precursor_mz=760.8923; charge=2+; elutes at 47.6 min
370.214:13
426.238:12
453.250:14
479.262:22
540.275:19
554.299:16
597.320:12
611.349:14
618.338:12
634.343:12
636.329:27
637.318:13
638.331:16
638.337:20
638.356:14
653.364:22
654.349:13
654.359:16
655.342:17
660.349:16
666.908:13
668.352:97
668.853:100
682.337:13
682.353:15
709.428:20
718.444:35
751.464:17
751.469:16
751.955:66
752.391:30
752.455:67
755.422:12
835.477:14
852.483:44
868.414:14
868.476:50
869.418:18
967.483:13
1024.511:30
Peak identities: {"868.414": "y7", "967.483": "y8 +V", "1024.511": "y9 +G", "668.352": "y12(2+) +PTI", "554.299": "b6", "653.364": "b7 +V", "479.262": "b5-H2O", "636.329": "b7-NH3", "752.391": "precursor-NH3(2+)", "668.853": "y12(2+) M+1"}
Sequence: GQPTIGVAWTTDFK - strong, 90%
Elemental formula: C70H105N17O21
Monoisotopic mass: 1519.7671 Da
Mass error: +1.9 ppm
Cleavages seen: 4 of 13
Neutral mass: 1519.770 Da

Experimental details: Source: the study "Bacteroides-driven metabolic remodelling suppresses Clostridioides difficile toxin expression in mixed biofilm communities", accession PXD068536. The sample was prepared from Phocaeicola dorei CL02T00C15. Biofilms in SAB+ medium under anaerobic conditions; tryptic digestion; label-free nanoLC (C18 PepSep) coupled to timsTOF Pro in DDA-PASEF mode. Experimental condition: strain: CL02T00C15; medium: SAB+ broth. For digestion, trypsin was used. Source instrument: timsTOF Pro.